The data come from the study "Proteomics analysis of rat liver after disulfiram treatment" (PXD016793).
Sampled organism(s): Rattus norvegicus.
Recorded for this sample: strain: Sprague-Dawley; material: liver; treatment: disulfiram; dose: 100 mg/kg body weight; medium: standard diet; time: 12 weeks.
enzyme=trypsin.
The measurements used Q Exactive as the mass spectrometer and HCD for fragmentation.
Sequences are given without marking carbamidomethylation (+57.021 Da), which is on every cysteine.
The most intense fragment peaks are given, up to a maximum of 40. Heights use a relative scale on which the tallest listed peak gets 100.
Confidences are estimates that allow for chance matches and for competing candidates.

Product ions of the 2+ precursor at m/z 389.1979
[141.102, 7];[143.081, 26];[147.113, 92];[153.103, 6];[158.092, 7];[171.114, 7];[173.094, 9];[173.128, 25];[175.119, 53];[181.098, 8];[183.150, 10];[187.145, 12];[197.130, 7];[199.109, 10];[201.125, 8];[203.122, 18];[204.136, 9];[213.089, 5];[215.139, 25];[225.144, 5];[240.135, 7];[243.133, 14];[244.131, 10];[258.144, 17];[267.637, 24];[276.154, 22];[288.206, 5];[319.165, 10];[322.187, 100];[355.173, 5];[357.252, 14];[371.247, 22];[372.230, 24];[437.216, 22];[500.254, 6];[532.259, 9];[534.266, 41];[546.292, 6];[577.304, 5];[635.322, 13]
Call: AATPDFR [99%]
Error: -0.6 ppm
Share of listed intensity explained: 44%
Cleavages seen: 5 of 6
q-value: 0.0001
Measured neutral mass: 776.381 Da
Assigned peaks: 143.081 [b2+]; 158.092 [y1-NH3+]; 171.114 [internal TP-CO]; 173.094 [internal AT]; 175.119 [y1+]; 181.098 [internal TP-H2O]; 199.109 [internal TP]; 213.089 [internal PD]; 244.131 [b3+]; 267.637 [y4++]; 322.187 [y2+]; 437.216 [y3+]; 534.266 [y4+]